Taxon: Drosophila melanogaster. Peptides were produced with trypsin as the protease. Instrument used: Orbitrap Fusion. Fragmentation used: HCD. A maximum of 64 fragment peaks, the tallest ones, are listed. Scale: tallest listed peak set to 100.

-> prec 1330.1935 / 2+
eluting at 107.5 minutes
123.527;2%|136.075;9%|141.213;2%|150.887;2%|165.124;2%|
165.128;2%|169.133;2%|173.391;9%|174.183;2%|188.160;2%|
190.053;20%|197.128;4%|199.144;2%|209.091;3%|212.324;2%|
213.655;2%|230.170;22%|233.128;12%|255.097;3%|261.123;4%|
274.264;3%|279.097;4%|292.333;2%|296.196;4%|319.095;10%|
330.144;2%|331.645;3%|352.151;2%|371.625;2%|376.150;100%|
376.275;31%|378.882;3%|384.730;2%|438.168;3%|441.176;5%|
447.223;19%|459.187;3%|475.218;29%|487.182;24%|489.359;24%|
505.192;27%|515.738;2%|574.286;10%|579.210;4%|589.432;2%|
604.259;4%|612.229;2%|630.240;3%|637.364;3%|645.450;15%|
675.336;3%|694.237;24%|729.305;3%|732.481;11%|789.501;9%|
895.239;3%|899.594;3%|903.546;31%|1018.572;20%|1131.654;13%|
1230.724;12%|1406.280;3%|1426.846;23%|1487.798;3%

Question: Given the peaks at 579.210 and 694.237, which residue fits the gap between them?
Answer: The residue matching the gap of 115.027 is aspartate (D), residue mass 115.027.

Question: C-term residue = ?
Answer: K, that is, lysine.

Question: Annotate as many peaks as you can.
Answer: [(376.28, "y(1)"), (489.36, "y(2)"), (645.45, "y(4)"), (732.48, "y(5)"), (789.50, "y(6)"), (903.55, "y(7)"), (1018.57, "y(8)"), (1131.65, "y(9)"), (1230.72, "y(10)"), (1426.85, "y(12)"), (190.05, "b(1)"), (319.10, "b(2)"), (579.21, "b(4)"), (694.24, "b(5)"), (255.10, "b(2)-CH4SO"), (352.15, "b(3)-CH4SO"), (630.24, "b(5)-CH4SO"), (729.31, "b(6)-CH4SO"), (169.13, "internal PV-CO"), (197.13, "internal PV"), (199.14, "internal VV"), (233.13, "internal PY-CO"), (261.12, "internal PY"), (279.10, "internal YD"), (296.20, "internal PVV"), (376.15, "internal PYD"), (475.22, "internal PYDV"), (505.19, "internal EPYD"), (574.29, "internal PYDVV"), (136.08, "immonium Y"), (230.17, "whole tag")]

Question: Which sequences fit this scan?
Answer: (ac)-M(ox)EPYDVVVNQPVVIDNGSGVIK(tmt)
Confidence: 0.99
Also possible: nothing close

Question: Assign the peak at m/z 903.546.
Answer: At m/z 903.546 the ion is y(7), which denotes the last 7 residues (NGSGVIK), charge 1+.

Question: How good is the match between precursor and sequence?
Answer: Since the calculated m/z is 1330.1962, the error works out to -2.0 ppm.

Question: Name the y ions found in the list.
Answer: y1, y2, y4, y5, y6, y7, y8, y9, y10 and y12.